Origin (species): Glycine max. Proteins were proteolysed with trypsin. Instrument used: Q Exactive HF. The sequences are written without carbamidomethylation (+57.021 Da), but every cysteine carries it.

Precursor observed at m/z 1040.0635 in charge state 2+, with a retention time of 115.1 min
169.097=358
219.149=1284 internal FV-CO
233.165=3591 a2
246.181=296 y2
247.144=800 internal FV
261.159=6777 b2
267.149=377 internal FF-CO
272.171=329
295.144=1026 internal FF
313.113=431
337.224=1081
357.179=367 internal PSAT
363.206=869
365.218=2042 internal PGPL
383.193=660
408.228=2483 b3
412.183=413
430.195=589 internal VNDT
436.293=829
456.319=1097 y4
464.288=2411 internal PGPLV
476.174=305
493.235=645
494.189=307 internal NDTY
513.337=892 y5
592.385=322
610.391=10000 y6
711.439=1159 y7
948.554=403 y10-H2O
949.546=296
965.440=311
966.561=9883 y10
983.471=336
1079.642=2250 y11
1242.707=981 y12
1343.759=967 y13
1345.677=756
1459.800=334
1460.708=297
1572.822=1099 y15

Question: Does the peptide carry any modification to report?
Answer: No, none to report.

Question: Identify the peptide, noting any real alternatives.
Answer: IFFVNDTYLPSATPGPLVK
Reliability: very high, 99%

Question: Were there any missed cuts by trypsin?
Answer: Zero missed sites.